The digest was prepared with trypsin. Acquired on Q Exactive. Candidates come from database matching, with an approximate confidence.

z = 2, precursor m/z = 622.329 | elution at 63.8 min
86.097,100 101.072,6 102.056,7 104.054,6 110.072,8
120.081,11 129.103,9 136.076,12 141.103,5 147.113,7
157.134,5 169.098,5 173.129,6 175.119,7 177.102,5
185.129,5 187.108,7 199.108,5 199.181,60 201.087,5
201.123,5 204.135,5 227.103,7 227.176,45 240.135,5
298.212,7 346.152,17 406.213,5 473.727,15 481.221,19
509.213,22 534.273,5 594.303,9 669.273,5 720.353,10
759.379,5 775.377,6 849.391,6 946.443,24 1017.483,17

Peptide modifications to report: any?
Modifications to report: none.

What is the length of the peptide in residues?
Length: 11 residues.

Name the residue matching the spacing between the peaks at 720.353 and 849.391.
Difference 129.038, in line with glutamate (E) (residue mass 129.043).

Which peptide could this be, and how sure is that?
1) IIAPEWQMAGK 99%

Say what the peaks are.
86.10 = Imm-L/I | 101.07 = Imm-Q | 102.06 = Imm-E | 104.05 = Imm-M | 129.10 = y1-H2O | 141.10 = int AP-CO | 147.11 = y1 | 157.13 = int IA-CO | 169.10 = int AP | 185.13 = int IA | 187.11 = y2-NH3 | 199.11 = int PE-CO | 199.18 = a2 | 204.14 = y2 | 227.10 = int PE | 227.18 = b2 | 298.21 = b3 | 406.21 = y4 | 473.73 = y8++ | 534.27 = y5 | 720.35 = y6 | 849.39 = y7 | 946.44 = y8 | 1017.48 = y9

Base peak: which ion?
Assignment for m/z 86.097: Imm-L/I, i.e. the immonium ion of leucine or isoleucine.

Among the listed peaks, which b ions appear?
b2 and b3.